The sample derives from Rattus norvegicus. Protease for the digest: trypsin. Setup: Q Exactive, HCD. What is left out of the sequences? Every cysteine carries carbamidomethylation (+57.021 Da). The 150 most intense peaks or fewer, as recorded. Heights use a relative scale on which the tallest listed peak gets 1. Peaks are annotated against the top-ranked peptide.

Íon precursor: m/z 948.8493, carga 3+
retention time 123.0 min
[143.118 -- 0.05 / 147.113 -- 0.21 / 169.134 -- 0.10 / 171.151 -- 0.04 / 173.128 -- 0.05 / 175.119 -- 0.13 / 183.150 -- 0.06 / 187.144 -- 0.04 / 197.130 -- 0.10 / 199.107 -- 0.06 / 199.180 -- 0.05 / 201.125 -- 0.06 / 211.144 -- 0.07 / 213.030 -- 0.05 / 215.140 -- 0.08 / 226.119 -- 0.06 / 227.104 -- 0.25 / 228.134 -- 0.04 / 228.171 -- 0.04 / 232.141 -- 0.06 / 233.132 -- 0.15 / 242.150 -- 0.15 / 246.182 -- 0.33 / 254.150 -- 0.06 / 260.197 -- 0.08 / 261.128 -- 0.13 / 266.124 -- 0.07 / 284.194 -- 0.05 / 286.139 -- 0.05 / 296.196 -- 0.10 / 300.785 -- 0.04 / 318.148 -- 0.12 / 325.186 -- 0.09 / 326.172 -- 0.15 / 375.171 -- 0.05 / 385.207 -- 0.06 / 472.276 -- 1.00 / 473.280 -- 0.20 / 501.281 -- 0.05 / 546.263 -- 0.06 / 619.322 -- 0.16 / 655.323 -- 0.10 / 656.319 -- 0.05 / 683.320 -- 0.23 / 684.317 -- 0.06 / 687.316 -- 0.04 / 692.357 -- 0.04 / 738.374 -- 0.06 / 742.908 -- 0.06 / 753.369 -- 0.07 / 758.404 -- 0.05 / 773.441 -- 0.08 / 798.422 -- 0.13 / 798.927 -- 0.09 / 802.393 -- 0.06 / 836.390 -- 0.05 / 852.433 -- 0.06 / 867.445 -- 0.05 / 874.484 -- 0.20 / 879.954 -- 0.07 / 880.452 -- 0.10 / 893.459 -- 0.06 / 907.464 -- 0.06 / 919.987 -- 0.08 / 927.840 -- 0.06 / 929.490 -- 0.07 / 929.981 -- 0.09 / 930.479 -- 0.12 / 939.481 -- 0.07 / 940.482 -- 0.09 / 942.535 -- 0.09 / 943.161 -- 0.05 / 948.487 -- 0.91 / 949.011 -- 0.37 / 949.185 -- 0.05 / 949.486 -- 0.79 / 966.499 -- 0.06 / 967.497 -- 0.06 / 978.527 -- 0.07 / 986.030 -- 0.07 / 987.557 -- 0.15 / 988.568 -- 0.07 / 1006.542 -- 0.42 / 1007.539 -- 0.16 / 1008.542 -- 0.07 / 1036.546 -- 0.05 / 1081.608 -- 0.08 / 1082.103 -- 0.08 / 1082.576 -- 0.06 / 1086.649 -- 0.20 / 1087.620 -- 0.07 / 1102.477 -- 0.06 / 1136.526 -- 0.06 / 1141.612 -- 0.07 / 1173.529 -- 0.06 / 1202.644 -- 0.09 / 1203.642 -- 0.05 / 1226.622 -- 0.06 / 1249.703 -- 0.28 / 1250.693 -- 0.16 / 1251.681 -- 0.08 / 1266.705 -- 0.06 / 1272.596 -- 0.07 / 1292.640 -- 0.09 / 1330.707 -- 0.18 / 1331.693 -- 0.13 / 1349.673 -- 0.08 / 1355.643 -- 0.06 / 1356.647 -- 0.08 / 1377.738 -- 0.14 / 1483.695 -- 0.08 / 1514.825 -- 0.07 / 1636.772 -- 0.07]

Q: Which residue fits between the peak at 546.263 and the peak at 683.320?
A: The distance between the peaks is 137.057, which fits the residue mass of histidine (H), 137.059.

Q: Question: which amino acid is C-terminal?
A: K, lysine.

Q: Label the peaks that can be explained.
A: 147.113 [y1] | 183.150 [int. PL-CO] | 187.144 [int. IT-CO] | 197.130 [b2-CH4SO] | 199.107 [int. PE-CO] | 211.144 [int. PL] | 215.140 [int. IT] | 227.104 [int. PE] | 228.134 [int. VQ] | 228.171 [y2-H2O] | 233.132 [a2] | 246.182 [y2] | 254.150 [b3-CH4SO] | 261.128 [b2] | 266.124 [int. QH] | 286.139 [int. GLD] | 318.148 [b3] | 325.186 [int. PVQ] | 326.172 [int. PEV] | 472.276 [y4] | 473.280 [y4 isotope] | 546.263 [b5] | 619.322 [b6-CH4SO] | 655.323 [a6] | 683.320 [b6] | 684.317 [b6 isotope] | 753.369 [int. PVQHQY] | 773.441 [y7] | 798.422 [b14++] | 798.927 [b14++ isotope] | 874.484 [y8] | 879.954 [b15++] | 880.452 [b15++ isotope] | 893.459 [b8] | 919.987 [y16++] | 929.490 [b16++] | 942.535 [b9-CH4SO] | 943.161 [precursor-NH3+++] | 986.030 [b17++] | 987.557 [y9] | 988.568 [y9 isotope] | 1006.542 [b9] | 1007.539 [b9 isotope] | 1008.542 [b9 2nd isotope] | 1036.546 [b18++] | 1081.608 [y19++] | 1082.103 [y19++ isotope] | 1086.649 [y10] | 1141.612 [y20-NH3++] | 1202.644 [b11] | 1203.642 [b11 isotope] | 1249.703 [y11] | 1330.707 [b12] | 1377.738 [y12] | 1514.825 [y13]

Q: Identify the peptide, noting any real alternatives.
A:
* M[Oxidation]IGLDHPLIPVQHQYVITSTIPEVK	0.99